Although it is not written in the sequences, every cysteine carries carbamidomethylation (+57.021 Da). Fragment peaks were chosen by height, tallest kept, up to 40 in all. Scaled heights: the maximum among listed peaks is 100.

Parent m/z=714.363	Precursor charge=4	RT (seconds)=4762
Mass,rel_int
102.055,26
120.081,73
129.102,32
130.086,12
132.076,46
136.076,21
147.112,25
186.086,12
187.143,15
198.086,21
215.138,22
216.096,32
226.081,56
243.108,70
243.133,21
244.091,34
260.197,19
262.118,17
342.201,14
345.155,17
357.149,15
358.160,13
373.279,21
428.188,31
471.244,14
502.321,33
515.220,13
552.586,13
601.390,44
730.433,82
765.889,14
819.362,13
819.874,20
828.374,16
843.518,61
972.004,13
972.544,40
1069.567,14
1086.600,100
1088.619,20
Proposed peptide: NQNASLYKDCVFNTLNELEVELLK (secure)
Elemental formula: C125H200N32O42S
Share of listed intensity explained: 85%
Backbone bonds with an ion: 13 of 23
Protein match: Protein FAM209B (FAM209B, Q5JX69)
Neutral mass: 2853.423 Da
Peak identities: {"102.055": "immonium E", "120.081": "immonium F", "129.102": "y1-H2O", "130.086": "y1-NH3", "136.076": "immonium Y", "147.112": "y1", "186.086": "int. NA", "187.143": "y3²⁺", "198.086": "int. NT-H2O", "215.138": "int. TL", "216.096": "int. NT", "226.081": "b2-NH3", "243.108": "b2", "243.133": "int. EL", "244.091": "int. NE", "260.197": "y2", "262.118": "int. FN", "342.201": "int. LEV", "357.149": "b3", "358.160": "int. EVE", "373.279": "y3", "428.188": "b4", "471.244": "int. ELEV", "502.321": "y4", "515.220": "b5", "601.390": "y5", "730.433": "y6", "819.362": "b14-H2O²⁺", "828.374": "b14²⁺", "843.518": "y7", "1069.567": "y9-NH3", "1086.600": "y9"}

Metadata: The sample material stems from Homo sapiens. Experimental condition: material: ejaculated spermatozoa. Protease for the digest: trypsin. The technique used to fragment the peptides was HCD.